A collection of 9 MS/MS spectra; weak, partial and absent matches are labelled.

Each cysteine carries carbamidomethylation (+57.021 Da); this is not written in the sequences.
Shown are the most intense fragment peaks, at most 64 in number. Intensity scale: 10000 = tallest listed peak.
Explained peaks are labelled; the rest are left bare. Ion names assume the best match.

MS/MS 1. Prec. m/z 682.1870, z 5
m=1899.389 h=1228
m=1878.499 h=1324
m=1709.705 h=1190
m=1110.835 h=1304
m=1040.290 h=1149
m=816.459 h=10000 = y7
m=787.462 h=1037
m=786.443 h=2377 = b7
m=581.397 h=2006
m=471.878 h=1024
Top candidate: TVKPVFNLNDDIIRGVLAGINELVGEDKVLR (60%)

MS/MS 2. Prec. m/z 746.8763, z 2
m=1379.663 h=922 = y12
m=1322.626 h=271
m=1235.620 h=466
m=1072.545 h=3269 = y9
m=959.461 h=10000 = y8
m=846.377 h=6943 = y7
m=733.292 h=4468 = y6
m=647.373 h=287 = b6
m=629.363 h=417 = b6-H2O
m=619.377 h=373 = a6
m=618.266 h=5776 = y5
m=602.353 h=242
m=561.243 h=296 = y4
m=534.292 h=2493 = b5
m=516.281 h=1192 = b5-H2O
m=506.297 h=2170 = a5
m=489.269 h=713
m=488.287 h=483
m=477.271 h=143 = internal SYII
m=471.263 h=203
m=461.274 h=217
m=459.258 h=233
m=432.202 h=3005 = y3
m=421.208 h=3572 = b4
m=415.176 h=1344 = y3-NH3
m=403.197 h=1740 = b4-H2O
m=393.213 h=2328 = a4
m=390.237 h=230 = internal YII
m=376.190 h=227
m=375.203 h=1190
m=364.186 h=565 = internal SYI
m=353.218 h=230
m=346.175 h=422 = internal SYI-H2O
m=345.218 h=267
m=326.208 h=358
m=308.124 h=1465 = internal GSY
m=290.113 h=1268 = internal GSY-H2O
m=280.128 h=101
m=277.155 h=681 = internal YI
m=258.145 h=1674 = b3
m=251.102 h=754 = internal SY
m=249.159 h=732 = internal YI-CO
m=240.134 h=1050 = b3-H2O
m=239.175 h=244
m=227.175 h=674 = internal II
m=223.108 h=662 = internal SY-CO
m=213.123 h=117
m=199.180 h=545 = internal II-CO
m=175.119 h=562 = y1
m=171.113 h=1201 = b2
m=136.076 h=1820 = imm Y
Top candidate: IGSYIIIDGEPCR (99%)

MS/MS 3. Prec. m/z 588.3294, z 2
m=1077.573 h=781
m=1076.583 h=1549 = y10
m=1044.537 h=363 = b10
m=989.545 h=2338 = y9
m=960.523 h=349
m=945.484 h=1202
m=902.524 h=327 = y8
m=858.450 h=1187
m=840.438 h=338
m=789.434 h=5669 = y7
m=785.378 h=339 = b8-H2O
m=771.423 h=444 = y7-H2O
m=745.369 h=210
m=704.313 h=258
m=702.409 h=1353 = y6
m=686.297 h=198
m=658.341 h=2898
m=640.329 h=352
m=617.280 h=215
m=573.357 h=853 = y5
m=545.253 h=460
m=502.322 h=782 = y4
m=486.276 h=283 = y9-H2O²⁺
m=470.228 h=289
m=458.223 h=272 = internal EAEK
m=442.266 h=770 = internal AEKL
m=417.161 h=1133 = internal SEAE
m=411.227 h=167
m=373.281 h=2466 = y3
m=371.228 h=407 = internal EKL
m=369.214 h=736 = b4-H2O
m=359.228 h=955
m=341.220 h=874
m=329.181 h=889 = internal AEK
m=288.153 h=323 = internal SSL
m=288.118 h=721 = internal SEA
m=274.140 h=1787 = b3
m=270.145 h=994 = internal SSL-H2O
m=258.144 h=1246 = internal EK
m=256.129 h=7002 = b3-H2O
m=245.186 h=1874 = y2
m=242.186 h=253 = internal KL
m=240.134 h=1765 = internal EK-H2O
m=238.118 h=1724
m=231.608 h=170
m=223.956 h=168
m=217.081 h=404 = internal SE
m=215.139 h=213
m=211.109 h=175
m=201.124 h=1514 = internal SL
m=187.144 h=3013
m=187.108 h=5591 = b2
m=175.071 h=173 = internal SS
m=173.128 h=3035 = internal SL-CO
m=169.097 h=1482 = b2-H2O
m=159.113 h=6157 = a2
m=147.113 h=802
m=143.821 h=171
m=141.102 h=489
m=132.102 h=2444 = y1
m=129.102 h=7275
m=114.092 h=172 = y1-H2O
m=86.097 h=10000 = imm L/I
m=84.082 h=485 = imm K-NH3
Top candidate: VSSLSEAEKLL (99%)

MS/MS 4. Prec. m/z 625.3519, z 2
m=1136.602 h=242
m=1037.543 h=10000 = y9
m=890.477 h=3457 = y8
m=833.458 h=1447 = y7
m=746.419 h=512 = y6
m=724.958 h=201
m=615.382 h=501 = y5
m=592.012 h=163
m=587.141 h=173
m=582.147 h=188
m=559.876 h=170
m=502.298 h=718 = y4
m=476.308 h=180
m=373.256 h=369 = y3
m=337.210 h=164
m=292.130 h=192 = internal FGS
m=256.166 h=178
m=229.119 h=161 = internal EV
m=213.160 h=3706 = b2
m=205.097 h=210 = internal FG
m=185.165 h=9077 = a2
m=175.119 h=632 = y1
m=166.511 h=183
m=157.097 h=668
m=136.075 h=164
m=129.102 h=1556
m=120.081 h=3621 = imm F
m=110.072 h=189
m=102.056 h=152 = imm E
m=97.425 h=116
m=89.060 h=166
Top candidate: IVFGSMIEVVR (99%)

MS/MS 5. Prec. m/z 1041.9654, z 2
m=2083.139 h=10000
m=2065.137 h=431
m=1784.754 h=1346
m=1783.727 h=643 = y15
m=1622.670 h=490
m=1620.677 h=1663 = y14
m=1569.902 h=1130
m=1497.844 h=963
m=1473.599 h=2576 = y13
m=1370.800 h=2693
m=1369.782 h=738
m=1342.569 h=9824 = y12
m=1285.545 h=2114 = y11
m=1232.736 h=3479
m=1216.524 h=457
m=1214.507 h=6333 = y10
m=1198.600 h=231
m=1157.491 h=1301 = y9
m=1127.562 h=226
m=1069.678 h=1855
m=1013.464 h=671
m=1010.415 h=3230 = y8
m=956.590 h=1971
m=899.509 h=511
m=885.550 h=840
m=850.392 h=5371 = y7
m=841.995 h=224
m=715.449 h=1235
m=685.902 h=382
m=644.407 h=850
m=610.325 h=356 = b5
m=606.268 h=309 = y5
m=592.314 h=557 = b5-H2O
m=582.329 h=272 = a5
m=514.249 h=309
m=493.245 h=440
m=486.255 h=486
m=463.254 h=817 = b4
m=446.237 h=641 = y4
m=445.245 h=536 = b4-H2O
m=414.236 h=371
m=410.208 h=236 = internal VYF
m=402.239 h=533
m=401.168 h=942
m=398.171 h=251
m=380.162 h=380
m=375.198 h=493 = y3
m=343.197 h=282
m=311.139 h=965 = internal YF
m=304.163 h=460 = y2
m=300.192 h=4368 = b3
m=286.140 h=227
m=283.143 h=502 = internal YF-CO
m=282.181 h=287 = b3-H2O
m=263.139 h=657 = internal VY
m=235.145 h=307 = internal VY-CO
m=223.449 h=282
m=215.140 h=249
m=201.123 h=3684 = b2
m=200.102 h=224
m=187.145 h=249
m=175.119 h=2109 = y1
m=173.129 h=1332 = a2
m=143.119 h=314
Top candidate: SLVYFMGAGFCPFCAAER (99%)

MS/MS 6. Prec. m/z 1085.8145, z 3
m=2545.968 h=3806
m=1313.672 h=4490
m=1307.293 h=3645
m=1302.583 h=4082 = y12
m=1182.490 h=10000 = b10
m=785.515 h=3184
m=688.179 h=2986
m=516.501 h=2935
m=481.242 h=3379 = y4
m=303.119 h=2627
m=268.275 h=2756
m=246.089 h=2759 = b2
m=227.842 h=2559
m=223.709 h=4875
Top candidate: MNNVDSYMNLILTDAEEFNGADVM(ox)ANYGK (60%)

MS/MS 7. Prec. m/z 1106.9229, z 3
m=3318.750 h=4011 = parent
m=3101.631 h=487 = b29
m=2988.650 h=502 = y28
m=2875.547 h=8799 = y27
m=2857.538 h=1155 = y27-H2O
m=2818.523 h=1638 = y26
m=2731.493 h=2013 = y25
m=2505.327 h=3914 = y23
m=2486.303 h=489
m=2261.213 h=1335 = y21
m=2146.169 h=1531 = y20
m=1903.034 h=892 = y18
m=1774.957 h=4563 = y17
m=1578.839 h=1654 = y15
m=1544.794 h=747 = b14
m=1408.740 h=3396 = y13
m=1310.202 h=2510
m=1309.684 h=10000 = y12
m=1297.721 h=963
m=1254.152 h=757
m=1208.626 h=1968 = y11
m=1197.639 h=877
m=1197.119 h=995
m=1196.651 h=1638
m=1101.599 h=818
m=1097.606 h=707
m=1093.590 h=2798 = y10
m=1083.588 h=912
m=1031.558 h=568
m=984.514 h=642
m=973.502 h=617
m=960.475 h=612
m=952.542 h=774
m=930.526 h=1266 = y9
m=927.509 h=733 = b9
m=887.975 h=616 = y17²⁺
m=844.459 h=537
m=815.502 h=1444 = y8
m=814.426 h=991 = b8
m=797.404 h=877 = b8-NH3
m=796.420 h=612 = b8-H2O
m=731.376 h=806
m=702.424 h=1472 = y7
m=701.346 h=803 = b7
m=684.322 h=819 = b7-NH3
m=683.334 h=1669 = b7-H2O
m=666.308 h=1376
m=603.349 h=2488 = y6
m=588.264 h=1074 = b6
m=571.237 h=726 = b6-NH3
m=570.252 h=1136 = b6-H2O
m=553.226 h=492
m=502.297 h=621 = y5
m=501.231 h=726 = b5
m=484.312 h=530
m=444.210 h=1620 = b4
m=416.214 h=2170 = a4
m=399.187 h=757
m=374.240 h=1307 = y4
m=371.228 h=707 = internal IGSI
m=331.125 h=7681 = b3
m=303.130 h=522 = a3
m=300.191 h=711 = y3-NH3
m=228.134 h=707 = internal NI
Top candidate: SENIGSIIIMDKDKPVGLVTDYDIVTQGVAK (99%)

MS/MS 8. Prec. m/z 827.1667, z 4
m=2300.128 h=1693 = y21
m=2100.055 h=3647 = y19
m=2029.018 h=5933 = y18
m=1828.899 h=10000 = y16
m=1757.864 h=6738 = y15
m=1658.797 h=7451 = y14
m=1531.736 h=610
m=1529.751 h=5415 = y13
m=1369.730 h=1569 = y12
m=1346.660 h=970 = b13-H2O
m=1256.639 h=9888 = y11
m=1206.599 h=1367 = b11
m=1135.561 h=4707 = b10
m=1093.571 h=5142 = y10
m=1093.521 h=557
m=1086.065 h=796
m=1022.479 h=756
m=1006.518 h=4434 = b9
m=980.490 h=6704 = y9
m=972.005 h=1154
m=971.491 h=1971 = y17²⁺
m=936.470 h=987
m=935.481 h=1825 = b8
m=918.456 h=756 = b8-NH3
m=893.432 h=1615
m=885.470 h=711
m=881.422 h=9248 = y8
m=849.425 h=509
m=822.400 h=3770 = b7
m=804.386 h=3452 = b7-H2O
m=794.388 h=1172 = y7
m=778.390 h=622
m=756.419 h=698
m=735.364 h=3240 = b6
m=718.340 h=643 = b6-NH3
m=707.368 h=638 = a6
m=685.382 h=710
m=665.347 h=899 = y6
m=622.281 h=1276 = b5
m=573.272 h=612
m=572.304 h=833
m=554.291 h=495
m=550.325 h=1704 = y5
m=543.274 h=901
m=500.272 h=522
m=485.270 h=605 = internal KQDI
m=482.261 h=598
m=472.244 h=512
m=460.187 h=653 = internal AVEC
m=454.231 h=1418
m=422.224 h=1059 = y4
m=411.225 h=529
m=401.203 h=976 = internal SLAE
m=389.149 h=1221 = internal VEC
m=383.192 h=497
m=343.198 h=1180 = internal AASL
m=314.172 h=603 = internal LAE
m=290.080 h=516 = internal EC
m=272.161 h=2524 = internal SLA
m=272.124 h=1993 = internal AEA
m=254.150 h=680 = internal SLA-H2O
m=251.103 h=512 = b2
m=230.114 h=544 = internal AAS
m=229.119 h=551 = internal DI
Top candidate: SYKQDISLAEAASLAVECIYLVSEDKSSTK (99%)

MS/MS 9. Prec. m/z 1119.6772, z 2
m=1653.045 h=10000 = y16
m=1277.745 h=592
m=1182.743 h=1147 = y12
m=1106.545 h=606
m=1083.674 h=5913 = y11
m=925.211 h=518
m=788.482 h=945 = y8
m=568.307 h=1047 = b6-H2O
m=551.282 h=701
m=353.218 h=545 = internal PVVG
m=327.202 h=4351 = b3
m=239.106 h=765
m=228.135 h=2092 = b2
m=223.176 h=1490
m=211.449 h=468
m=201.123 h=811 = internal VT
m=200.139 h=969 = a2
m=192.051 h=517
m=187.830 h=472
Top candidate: NLVTSAPLFIVPVVGISATLVK (90%)

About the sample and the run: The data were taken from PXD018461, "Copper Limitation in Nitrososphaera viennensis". The sample under study is from Nitrososphaera viennensis EN76. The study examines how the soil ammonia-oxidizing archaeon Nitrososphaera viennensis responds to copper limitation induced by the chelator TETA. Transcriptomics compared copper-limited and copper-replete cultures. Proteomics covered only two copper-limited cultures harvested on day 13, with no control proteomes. Enzyme: trypsin. MS instrument: Q Exactive Plus. These are deconvoluted peaks, so an ion of higher charge, the precursor included, can appear at its 1+ m/z.